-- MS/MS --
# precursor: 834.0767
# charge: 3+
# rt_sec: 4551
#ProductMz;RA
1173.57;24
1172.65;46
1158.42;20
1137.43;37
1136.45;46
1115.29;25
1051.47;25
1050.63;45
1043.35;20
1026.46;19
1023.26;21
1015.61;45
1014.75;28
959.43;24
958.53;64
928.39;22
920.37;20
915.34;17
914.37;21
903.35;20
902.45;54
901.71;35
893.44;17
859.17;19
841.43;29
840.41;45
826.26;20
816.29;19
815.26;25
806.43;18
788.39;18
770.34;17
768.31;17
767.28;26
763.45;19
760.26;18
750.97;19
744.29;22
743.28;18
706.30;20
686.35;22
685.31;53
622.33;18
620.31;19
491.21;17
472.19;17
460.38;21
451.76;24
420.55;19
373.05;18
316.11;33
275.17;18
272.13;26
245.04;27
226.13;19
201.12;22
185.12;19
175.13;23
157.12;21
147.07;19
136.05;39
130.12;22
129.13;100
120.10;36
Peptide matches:
#1 GVDEALLSSQKDVDEFFESEKK - 0.99
Modified residues: none
Precursor error: +2.6 ppm
Intensity explained: 38%
Cleavages seen: 16 of 21
Stretches of unproven order: G1-V2, S8-Q10, K11-D12, S19-E20
Assigned peaks:
120.10	F immonium
129.13	a2 or y1-H2O
147.07	y1
157.12	b2
272.13	b3
275.17	y2
472.19	b5
491.21	y4
620.31	y5
622.33	b12 2+
750.97	y12 2+
767.28	y6
815.26	y13 2+ or y21 3+
901.71	y15 2+
914.37	y7
958.53	y16 2+
1026.46	y8-NH3
1043.35	y8
1050.63	y18 2+
1115.29	y19 2+
1158.42	y9
1172.65	y20 2+

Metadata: In terms of species, the sample is from Exaiptasia diaphana. Recorded for this sample: material: host tissue fraction (symbionts removed). The protease here was trypsin. MS2 spectra: HCD, acquired on Orbitrap Fusion Lumos. Expect fragment mass errors of up to 0.5 m/z.